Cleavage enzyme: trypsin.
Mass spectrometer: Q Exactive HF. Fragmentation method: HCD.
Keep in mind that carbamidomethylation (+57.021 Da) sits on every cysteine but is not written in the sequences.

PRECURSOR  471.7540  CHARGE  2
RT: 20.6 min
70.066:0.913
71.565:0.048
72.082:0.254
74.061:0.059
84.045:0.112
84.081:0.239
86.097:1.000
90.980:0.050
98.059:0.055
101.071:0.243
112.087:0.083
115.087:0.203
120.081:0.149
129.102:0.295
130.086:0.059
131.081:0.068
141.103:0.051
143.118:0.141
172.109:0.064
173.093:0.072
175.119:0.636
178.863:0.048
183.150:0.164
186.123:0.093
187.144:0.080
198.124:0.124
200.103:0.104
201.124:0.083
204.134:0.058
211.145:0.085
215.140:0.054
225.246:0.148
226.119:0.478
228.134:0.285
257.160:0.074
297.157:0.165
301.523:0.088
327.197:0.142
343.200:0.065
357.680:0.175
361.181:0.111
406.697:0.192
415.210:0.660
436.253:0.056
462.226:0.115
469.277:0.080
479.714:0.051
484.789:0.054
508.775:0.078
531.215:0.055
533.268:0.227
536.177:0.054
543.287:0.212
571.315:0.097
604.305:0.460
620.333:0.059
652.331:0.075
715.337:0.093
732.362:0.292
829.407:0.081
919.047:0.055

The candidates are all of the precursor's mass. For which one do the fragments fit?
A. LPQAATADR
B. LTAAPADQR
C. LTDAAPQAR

The answer is A. Series b and y, matched ions: 9 for A, 4 for B and 4 for C.

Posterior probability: 99%
Peak labels: 70.07 = Imm-P | 74.06 = Imm-T | 84.05 = Imm-Q-NH3 | 86.10 = Imm-L/I | 101.07 = Imm-Q | 112.09 = Imm-R-NH3 | 172.11 = internal-QA-CO | 173.09 = internal-AT | 175.12 = y1 | 183.15 = a2 | 198.12 = internal-PQ-CO | 200.10 = internal-QA | 211.15 = b2 | 226.12 = internal-PQ | 297.16 = internal-PQA | 357.68 = y7-H2O 2+ | 361.18 = y3 | 406.70 = y8-NH3 2+ | 415.21 = y8 2+ | 462.23 = y4 | 533.27 = y5 | 604.31 = y6 | 715.34 = y7-NH3 | 732.36 = y7 | 829.41 = y8